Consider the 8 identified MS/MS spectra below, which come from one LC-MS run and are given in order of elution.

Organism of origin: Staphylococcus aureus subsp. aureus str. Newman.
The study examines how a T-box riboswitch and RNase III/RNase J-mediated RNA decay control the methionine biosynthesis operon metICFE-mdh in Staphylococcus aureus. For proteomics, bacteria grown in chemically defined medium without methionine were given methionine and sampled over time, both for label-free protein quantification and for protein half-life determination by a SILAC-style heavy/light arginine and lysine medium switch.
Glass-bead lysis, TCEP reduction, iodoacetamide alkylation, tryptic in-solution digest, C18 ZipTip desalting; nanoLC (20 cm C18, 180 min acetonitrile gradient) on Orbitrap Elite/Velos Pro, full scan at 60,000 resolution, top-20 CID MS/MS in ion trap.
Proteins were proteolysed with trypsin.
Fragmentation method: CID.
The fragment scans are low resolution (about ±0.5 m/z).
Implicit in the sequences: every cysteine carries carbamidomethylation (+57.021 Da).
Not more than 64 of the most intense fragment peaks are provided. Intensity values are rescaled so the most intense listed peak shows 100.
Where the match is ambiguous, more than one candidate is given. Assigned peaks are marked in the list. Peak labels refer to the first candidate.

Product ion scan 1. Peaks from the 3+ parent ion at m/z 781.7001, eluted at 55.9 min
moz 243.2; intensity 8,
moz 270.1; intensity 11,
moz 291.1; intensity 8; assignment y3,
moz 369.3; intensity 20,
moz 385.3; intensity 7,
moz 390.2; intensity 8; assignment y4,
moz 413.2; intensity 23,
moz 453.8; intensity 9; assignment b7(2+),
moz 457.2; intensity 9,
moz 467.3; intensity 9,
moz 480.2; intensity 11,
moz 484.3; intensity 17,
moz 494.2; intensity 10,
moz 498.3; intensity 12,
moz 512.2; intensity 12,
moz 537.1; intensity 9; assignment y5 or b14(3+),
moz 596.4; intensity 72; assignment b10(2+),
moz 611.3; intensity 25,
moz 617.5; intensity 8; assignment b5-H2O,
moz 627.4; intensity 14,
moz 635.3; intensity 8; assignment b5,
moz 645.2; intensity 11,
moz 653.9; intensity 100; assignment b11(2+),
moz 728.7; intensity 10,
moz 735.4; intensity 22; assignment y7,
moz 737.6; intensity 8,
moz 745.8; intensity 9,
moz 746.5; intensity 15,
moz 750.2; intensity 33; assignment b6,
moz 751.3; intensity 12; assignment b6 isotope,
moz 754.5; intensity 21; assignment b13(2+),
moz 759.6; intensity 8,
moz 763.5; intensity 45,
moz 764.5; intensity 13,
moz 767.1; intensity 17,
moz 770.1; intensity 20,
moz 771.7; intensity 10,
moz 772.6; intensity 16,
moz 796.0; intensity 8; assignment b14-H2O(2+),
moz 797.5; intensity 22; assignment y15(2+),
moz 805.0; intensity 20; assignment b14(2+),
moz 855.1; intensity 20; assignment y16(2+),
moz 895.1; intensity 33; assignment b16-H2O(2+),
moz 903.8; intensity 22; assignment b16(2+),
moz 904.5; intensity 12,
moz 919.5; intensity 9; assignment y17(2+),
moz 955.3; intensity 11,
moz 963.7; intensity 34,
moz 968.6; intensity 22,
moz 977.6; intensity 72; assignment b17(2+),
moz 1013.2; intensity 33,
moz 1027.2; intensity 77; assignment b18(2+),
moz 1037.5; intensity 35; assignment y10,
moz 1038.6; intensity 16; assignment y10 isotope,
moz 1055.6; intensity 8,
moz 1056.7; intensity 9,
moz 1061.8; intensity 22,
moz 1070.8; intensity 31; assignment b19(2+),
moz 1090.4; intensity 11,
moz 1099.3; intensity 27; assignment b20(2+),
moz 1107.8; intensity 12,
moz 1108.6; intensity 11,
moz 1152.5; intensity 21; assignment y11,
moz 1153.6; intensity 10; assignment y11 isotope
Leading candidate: AYRDEDRVADDSNTPTFVSGK
Confidence: near certain, 99%
Modified residues: none
Error: +0.4 ppm
Neutral mass: 2342.078 Da
Residues whose order the peaks leave open: A1-D4, V8-D10, S12-N13, P15-T16

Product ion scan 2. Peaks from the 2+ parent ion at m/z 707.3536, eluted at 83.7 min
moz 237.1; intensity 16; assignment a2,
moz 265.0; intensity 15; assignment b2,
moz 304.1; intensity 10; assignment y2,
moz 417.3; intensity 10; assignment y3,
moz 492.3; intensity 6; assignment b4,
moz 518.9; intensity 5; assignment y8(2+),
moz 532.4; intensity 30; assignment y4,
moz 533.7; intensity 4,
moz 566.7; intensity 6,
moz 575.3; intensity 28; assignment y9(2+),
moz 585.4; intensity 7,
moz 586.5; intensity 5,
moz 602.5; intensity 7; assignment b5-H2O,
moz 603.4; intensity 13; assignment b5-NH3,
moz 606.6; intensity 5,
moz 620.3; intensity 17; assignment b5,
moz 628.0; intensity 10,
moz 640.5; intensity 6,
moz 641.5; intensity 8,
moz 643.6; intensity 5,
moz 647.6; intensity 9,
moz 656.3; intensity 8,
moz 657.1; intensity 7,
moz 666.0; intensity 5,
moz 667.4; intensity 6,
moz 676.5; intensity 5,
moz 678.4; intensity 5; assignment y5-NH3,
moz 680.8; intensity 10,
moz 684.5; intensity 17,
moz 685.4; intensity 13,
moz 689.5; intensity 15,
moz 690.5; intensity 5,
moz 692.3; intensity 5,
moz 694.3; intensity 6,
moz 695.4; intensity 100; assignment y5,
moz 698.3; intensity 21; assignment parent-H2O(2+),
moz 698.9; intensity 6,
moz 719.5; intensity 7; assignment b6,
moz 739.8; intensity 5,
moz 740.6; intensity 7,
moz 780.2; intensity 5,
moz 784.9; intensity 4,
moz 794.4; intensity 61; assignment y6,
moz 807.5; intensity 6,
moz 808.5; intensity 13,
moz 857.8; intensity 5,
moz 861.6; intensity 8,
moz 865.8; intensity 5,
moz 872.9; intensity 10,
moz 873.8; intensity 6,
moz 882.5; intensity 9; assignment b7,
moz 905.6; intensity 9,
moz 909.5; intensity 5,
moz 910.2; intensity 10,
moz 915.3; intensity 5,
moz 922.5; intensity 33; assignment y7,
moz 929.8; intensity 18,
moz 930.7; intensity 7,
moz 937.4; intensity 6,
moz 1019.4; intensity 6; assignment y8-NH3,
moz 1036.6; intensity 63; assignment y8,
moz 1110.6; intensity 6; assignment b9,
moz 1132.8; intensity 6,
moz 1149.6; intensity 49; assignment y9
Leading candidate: TYLNQVYDIER
Confidence: near certain, 99%
Modified residues: none
Error: -0.7 ppm
Neutral mass: 1412.693 Da
Residues whose order the peaks leave open: T1-Y2, E10-R11

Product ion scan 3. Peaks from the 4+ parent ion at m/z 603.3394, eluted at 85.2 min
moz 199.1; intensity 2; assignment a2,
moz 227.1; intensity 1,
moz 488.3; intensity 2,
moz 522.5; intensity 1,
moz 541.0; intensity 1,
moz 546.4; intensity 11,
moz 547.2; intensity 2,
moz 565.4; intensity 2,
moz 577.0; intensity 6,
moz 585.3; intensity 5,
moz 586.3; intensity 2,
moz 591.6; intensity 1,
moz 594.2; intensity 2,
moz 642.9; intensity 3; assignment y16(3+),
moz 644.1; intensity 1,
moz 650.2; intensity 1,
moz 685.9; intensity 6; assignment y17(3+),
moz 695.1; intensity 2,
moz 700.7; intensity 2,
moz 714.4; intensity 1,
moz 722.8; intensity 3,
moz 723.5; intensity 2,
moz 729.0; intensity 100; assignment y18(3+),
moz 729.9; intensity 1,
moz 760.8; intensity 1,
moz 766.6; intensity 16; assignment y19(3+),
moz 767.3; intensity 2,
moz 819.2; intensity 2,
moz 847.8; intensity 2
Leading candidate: IIEENRQQIQDTLNKDIVIK
Confidence: very likely, 90%
Modified residues: none
Error: +2.4 ppm
Neutral mass: 2409.328 Da
Residues whose order the peaks leave open: N5-K20

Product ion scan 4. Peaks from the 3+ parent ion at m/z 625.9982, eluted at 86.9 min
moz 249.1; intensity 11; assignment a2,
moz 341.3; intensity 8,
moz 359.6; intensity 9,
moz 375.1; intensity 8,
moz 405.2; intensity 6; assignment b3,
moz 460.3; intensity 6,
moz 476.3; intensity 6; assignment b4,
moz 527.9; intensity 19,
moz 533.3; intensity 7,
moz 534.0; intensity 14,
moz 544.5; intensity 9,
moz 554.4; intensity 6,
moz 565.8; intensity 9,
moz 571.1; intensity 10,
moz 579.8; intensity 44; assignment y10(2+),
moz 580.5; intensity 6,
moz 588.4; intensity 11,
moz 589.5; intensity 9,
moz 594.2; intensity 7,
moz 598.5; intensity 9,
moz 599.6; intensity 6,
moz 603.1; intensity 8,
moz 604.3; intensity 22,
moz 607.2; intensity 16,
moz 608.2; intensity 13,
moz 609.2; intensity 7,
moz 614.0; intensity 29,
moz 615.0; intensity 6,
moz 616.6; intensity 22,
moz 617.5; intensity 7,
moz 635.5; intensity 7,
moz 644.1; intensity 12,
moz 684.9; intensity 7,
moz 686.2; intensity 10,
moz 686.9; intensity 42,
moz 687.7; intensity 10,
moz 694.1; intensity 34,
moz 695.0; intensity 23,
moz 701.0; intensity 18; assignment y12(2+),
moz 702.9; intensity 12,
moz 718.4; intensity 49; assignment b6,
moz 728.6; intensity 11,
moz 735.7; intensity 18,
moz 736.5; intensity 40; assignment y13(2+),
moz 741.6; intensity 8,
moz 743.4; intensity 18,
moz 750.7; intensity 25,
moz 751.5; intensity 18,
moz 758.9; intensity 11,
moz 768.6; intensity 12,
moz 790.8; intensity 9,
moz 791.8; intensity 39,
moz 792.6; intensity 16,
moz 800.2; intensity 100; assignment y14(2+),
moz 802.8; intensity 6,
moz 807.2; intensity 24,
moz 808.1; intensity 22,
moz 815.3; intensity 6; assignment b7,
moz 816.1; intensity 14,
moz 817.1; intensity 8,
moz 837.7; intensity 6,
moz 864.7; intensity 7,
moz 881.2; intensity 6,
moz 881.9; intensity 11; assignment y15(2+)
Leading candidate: LYQALEPLGDSKLDWK
Confidence: very likely, 90%
Modified residues: none
Error: -2.7 ppm
Neutral mass: 1874.973 Da
Residues whose order the peaks leave open: L5-E6, L8-K16

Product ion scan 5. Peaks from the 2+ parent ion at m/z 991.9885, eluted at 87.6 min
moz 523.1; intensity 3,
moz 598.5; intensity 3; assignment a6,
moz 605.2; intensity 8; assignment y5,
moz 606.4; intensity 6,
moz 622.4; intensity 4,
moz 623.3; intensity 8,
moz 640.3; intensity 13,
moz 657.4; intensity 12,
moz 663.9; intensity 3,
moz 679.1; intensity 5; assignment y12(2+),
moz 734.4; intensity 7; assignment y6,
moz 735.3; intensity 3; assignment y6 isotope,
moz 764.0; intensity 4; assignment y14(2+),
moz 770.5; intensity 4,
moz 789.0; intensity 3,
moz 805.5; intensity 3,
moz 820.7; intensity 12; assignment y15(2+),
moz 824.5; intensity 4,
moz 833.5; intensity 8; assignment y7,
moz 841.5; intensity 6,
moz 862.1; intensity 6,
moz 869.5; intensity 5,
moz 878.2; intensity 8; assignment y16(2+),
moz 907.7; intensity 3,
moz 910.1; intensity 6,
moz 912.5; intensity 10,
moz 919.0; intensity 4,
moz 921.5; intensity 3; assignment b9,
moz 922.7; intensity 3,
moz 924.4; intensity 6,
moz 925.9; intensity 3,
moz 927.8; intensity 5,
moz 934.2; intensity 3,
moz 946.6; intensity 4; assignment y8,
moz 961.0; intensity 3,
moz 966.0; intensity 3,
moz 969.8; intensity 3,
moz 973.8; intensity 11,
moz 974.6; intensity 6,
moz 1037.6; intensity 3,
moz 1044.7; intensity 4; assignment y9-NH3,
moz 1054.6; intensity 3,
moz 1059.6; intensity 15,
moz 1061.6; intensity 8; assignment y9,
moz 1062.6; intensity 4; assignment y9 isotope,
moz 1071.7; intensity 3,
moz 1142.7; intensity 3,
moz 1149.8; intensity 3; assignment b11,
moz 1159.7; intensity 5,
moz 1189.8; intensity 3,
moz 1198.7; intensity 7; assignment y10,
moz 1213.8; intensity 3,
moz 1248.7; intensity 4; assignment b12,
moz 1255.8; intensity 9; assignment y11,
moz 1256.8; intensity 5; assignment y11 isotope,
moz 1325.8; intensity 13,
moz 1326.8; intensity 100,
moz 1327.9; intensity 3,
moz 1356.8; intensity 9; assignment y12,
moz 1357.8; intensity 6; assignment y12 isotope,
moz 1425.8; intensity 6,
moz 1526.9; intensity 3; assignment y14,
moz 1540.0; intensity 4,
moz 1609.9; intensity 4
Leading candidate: LNDLGLTGHDIVEMNGQR at M+1
Confidence: very likely, 90%
Modified residues: none
Neutral mass: 1981.962 Da (M+1 peak)
Residues whose order the peaks leave open: L1-N2, G5-L6, M14-R18

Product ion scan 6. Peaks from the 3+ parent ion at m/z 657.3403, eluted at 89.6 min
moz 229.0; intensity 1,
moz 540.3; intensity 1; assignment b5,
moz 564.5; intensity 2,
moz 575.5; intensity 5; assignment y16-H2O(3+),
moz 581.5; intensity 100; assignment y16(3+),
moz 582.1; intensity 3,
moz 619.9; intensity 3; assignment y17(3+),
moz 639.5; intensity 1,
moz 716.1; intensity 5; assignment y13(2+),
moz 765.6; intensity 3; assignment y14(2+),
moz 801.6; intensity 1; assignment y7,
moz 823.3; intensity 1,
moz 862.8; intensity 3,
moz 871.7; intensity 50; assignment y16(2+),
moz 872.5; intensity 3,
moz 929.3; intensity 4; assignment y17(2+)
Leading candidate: IDPDVEVDKGTDALQNLK
Confidence: very likely, 90%
Modified residues: none
Error: -0.7 ppm
Neutral mass: 1968.999 Da
Residues whose order the peaks leave open: P3-D4, E6-T11, D12-K18

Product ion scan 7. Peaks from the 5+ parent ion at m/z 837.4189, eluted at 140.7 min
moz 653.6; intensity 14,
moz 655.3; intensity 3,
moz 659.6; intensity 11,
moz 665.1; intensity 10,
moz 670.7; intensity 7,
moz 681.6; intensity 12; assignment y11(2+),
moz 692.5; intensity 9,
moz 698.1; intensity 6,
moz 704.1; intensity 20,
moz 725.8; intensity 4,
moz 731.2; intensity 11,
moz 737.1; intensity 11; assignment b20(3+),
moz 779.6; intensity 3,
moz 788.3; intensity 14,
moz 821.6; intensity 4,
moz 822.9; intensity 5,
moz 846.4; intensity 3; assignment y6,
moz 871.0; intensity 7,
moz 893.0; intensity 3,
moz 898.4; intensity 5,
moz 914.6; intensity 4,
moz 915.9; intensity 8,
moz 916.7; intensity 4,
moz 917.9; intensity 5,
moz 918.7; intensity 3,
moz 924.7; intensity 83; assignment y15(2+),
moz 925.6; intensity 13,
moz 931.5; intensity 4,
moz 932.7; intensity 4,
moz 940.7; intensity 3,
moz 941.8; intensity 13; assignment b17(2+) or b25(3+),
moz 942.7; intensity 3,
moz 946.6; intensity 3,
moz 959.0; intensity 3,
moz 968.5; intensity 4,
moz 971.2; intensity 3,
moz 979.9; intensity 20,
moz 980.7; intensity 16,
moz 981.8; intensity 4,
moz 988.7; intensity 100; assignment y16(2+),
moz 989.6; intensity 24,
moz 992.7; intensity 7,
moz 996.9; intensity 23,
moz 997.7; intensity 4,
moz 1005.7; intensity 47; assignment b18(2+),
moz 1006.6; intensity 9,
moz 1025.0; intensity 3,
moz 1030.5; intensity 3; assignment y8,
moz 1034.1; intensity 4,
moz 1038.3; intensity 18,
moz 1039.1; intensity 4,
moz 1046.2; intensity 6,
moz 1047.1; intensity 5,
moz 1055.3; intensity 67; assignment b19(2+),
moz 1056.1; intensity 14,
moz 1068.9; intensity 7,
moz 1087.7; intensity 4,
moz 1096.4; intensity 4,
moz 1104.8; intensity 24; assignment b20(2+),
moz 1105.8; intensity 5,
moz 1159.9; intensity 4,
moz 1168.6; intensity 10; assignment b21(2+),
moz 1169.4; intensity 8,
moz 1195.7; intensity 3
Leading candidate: VTNSITHNISQNEDKISQVVQWSNVAMEIADKWQNR
Confidence: near certain, 99%
Modified residues: none
Error: +0.7 ppm
Neutral mass: 4182.058 Da
Residues whose order the peaks leave open: V1-Q18, W22-V25, A26-E28, I29-A30, D31-R36

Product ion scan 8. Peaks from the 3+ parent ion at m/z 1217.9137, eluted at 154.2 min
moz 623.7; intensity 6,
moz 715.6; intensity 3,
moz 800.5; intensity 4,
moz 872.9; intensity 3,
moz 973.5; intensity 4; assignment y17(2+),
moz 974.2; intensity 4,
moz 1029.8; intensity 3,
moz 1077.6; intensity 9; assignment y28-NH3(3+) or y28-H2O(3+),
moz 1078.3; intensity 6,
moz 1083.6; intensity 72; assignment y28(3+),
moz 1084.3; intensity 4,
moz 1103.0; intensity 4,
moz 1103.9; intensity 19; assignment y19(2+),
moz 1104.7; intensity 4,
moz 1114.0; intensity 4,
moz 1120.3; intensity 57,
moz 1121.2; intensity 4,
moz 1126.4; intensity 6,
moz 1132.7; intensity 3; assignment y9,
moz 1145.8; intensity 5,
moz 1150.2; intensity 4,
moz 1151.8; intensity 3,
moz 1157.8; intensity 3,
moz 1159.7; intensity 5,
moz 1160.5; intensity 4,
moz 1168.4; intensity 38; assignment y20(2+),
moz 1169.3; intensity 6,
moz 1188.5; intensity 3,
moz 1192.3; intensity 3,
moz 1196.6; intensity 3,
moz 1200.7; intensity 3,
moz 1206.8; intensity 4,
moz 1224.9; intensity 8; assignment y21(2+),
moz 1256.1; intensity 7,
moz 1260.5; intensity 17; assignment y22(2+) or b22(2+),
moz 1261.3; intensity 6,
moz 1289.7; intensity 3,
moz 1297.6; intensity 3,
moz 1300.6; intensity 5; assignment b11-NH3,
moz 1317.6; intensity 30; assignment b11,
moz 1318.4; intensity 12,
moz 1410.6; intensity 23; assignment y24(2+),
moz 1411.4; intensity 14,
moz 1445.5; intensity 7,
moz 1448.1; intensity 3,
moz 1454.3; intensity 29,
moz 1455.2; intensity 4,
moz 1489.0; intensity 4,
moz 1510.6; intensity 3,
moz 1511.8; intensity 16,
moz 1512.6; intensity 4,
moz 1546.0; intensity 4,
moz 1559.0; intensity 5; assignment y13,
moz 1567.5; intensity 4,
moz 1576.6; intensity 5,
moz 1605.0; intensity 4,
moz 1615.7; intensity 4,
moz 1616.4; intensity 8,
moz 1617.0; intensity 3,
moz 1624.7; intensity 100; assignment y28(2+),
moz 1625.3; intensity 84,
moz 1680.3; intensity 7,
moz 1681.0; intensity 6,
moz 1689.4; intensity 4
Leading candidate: FEQPEDSWNALEEMTTNAEAILEELGLPYRR
Confidence: very likely, 90%
Modified residues: none
Error: -0.2 ppm
Neutral mass: 3650.719 Da
Residues whose order the peaks leave open: F1-Q3, P4-S7, W8-A10, E13-M14, T15-A18, E19-L22, E23-R31